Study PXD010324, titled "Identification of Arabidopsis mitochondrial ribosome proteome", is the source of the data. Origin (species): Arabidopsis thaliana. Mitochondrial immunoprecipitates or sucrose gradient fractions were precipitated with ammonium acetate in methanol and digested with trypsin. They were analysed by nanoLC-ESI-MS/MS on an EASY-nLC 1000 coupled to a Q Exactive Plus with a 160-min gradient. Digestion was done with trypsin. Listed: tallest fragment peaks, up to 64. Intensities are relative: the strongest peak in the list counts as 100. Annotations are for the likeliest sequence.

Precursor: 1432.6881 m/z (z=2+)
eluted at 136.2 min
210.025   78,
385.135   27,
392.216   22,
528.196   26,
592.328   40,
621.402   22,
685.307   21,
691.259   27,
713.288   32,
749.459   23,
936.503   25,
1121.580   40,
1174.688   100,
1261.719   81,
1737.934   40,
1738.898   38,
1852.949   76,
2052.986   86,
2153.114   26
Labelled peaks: internal-PN(deam)GD at 385.14; y5 at 621.40; b7 at 713.29; y7 at 749.46; y11 at 1174.69; y12 at 1261.72; y16 at 1737.93; y17 at 1852.95
Match: APN(deam)GDAWVEAN(deam)GQQYSPSQIGAFILTK
Est. probability: 75%
Observed mass: 2863.362 Da